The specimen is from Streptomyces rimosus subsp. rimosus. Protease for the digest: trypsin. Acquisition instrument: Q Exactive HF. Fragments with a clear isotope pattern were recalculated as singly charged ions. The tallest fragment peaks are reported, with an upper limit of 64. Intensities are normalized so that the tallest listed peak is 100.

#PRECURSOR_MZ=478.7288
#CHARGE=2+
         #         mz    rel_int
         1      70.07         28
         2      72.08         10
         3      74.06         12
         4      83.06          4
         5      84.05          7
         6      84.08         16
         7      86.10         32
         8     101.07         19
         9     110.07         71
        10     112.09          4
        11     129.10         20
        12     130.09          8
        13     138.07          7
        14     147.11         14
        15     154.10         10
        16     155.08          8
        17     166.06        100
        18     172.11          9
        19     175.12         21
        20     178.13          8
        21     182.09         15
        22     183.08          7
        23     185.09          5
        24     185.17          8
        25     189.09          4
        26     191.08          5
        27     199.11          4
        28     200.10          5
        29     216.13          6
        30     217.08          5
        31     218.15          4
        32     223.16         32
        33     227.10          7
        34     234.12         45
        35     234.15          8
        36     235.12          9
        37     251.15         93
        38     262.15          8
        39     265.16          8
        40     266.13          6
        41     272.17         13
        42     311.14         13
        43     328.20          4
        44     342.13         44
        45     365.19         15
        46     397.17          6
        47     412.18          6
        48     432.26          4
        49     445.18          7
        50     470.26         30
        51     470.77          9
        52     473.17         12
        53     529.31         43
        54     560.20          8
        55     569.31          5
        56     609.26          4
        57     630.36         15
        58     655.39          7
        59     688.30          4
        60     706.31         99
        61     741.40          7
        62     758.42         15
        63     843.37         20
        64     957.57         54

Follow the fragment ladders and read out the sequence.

Precursor m/z 478.7288, charge 2+, neutral mass 955.443 Da.

y series, C-terminal residue first, counted from water plus a proton (19.018):
y1 147.11: +128.09 = K
y2 234.15: +87.04 = S
y3 365.19: +131.04 = M
y5 609.26: +244.07 = perhaps D + E, or M(+15.99) + P (order unknown)
y6 706.31: +97.05 = P
y7 843.37: +137.06 = H
Interval from the last y ion to the full peptide (MH+): 113.08 = L/I

These singly charged ions give only part of the sequence: LHP{244.07}MSK. Each L may be isoleucine.

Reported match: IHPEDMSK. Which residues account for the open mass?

ED weighs 244.070, for the gap of 244.07.
The peptide's calculated mass is 955.443 Da.

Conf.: 99%
Fragment ions: y6+ at 706.31 | b2+ at 251.15 | imm H at 110.07 | internal PED at 342.13 | a2+ at 223.16 | imm L/I at 86.10 | imm P at 70.07 | y1-H2O+ at 129.10 | y7+ at 843.37 | imm K-NH3 at 84.08 | y3+ at 365.19 | y1+ at 147.11 | internal PEDM at 473.17 | y2+ at 234.15 | internal PEDMS at 560.20 | y1-NH3+ at 130.09 | imm E-H2O at 84.05 | y2-H2O+ at 216.13 | y5+ at 609.26 | y6-H2O+ at 688.30